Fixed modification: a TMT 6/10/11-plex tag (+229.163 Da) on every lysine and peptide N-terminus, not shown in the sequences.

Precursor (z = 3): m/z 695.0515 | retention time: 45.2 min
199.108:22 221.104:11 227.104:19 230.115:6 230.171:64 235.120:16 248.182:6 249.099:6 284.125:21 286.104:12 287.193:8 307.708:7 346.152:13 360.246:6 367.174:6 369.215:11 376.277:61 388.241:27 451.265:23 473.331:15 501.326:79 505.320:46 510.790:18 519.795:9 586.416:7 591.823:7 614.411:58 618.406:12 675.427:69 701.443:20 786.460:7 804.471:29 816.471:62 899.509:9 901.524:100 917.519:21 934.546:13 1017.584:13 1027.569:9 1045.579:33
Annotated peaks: 376.277 (y(1)) | 505.320 (y(2)) | 618.406 (y(3)) | 675.427 (y(4)) | 804.471 (y(5)) | 901.524 (y(6)) | 451.265 (y(6)²⁺) | 519.795 (y(7)²⁺) | 287.193 (b(1)) | 388.241 (b(2)) | 501.326 (b(3)) | 614.411 (b(4)) | 701.443 (b(5)) | 816.471 (b(6)) | 917.519 (b(7)) | 1045.579 (b(8)) | 591.823 (b(9)²⁺) | 786.460 (y(5)-H2O) | 510.790 (y(7)-H2O²⁺) | 899.509 (b(7)-H2O) | 1027.569 (b(8)-H2O) | 360.246 (a(2)) | 473.331 (a(3)) | 586.416 (a(4)) | 1017.584 (a(8)) | 199.108 (int(PE-CO)) | 227.104 (int(PE)) | 230.115 (int(TQ)) | 235.120 (int(HP)) | 284.125 (int(PEG)) | 367.174 (int(TQH)) | 230.171 (tag ion)
Leading candidate: GTIISDTQHPEGLEK, very high
Calculated mass: 2082.1363 Da
Precursor mass error: -1.7 ppm
Share of listed intensity explained: 92%
Bonds covered: 14 of 14
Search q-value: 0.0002
Protein: Titin (sls, Q9I7U4)
Position in protein: 2318-2332
Stretches of unproven order: none

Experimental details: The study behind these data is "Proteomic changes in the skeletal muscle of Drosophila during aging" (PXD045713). Taxon: Drosophila melanogaster. The sample: run type: fraction series; strain: w1118; material: thorax (skeletal muscle), male; mixed conditions: age 1 week and 8 weeks; fraction: 11. Enzyme used for proteolysis: trypsin. Precursors were fragmented using HCD; instrument: Orbitrap Fusion.